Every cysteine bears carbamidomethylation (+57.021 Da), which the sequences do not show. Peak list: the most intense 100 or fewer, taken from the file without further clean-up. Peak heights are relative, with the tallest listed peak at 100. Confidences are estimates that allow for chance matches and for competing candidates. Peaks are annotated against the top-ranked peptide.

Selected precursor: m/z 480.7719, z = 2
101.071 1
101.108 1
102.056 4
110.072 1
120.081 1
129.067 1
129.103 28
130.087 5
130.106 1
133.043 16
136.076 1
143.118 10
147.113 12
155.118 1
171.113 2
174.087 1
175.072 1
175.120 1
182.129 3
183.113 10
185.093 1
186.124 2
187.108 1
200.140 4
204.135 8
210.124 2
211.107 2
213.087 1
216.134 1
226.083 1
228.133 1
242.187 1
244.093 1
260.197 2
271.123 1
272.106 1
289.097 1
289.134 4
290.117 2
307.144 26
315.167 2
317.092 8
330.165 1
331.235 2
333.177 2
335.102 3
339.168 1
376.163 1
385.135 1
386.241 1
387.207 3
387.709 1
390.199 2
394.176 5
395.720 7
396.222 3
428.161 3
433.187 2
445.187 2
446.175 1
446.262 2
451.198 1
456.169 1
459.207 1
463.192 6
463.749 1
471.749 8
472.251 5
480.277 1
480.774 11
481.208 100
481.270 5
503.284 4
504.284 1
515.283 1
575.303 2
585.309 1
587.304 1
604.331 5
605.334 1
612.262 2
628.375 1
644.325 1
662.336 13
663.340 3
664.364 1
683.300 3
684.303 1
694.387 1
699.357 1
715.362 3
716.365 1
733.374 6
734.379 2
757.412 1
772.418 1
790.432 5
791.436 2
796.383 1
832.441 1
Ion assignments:
imm. K 101.11
imm. E 102.06
y1-H2O 129.10
y1-NH3 130.09
y1-H2O iso1 130.11
a2 143.12
y1 147.11
b2 171.11
y2-H2O 186.12
y2-NH3 187.11
y2 204.14
y3-H2O 315.17
int(SEI) 330.17
y3 333.18
b4 386.24
y7-NH3++ 387.21
y7-NH3++ iso1 387.71
y7++ 395.72
y7++ iso1 396.22
y4 446.26
int(SEIE) 459.21
p++ 480.77
b5 515.28
y5 575.30
y6-H2O 644.33
y6 662.34
y6 iso1 663.34
b7 757.41
y7-H2O 772.42
y7 790.43
y7 iso1 791.44
Suggested sequence: GLKSEIEGK (secure, 99%)
Calculated monoisotopic mass: 959.5288 Da
Share of listed intensity explained: 32%

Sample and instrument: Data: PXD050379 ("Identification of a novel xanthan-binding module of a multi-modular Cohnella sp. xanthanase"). Origin (species): Cohnella sp. Sample conditions: strain: 56 VKM B-36720; genome: JAZDQE000000000; material: culture supernatant (secretome); extract: in-gel tryptic digest. Peptides were produced with trypsin as the protease. The spectra come from Q Exactive HF, and fragmentation was by HCD.